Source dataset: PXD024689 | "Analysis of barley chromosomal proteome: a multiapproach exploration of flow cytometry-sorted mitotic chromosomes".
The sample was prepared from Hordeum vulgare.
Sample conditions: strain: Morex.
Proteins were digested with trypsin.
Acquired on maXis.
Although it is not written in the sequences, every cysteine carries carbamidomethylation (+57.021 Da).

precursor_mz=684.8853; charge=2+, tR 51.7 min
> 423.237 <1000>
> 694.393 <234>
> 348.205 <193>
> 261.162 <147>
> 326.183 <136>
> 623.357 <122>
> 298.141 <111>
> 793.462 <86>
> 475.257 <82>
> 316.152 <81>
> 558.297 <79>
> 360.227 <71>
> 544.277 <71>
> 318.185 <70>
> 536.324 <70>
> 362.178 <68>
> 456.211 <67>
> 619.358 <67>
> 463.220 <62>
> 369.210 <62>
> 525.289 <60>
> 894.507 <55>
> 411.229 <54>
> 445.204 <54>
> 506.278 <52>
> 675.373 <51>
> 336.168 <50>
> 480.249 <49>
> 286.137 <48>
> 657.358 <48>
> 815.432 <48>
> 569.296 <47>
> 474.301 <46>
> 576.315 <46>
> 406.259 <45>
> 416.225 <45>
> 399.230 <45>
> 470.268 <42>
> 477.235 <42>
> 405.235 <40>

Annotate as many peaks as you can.
mz,ion
326.183,y3 +HIG
423.237,y4 +P
536.324,y5 +I
623.357,y6 +S
694.393,y7 +A
793.462,y8 +V
894.507,y9 +T
261.162,b2 +IF
360.227,b3 +V
475.257,b4 +D
675.373,b6 +TV
558.297,b5-H2O
657.358,b6-H2O
815.432,b8-H2O
298.141,internal-VDT-H2O
316.152,internal-VDT
348.205,internal-IPH
463.220,internal-FVDT

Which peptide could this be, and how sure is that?
IFVDTVASIPHIG
ID confidence: 99%

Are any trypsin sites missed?
Missed sites: 0.

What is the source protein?
Subtilisin-chymotrypsin inhibitor-2A (LOC123440009, A0A8I6W3S9), residues 62 to 74.